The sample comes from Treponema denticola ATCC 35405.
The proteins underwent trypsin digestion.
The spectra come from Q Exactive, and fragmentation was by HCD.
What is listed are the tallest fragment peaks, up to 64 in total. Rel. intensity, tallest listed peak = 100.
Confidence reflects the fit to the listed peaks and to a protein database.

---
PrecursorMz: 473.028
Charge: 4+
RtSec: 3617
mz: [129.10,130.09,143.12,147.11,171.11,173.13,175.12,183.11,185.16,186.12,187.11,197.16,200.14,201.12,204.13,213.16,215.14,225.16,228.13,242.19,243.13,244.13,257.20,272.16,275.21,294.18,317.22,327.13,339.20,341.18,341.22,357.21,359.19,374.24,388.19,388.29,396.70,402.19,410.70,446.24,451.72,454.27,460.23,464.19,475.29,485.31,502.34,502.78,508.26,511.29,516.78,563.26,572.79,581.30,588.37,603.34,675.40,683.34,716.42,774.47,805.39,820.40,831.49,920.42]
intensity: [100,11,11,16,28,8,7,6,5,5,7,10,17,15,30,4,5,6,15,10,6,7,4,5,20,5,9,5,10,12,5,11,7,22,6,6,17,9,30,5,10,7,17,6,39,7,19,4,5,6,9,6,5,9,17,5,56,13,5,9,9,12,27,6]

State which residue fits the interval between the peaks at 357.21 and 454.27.
The match is proline (P): gap 97.06, residue mass 97.05.

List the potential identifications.
1. KIDPNDHVLELINIKK | 0.99

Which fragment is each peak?
mz,ion
129.10,y1-H2O
130.09,y1-NH3
147.11,y1
225.16,b2-NH3
242.19,b2
257.20,y2-H2O
275.21,y2
327.13,int DPN
339.20,b3-H2O
341.22,int LIN
357.21,b3
388.29,y3
402.19,b7-NH3++
410.70,b7++
451.72,b8-NH3++
454.27,b4
460.23,b8++
464.19,int PNDH
485.31,y4-NH3
502.34,y4
508.26,b9-NH3++
516.78,b9++
563.26,int PNDHV
572.79,b10-NH3++
581.30,b10++
683.34,b6
820.40,b7

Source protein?
Oligopeptide/dipeptide ABC transporter, ATP-binding protein (TDE_1076, Q73NS6), residues 7 to 22.